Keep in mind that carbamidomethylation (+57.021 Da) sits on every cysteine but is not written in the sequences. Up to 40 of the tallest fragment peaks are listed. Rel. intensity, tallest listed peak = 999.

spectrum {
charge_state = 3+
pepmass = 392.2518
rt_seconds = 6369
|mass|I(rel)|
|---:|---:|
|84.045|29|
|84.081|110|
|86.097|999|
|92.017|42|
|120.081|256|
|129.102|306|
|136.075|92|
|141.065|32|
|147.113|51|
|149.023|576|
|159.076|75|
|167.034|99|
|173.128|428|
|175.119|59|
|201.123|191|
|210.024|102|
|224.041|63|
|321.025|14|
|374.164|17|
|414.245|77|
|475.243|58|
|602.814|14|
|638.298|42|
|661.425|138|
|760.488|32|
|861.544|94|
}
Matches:
1. LSITVTTALKK - 0.99
Modified residues: none
Monoisotopic mass: 1173.7333 Da
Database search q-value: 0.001
Protein's organism: Pseudomonas putida
Observed mass: 1173.734 Da
Stretches of unproven order: L1-S2, T6-K10
What each peak is:
| m/z | ion |
|---|---|
| 84.081 | imm. K-NH3 |
| 86.097 | imm. L/I |
| 129.102 | y1-H2O |
| 147.113 | y1 |
| 173.128 | a2 |
| 201.123 | b2 |
| 661.425 | y6 |
| 760.488 | y7 |
| 861.544 | y8 |

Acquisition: The biological material was derived from Pseudomonas putida KT2440. Recorded for this sample: strain: PaW85 (KT2440 isogenic); material: whole cells; genotype: rluA deletion; medium: M9 glucose + casamino acids; time: mid-log phase. Digestion enzyme: trypsin. MS instrument: LTQ Orbitrap XL.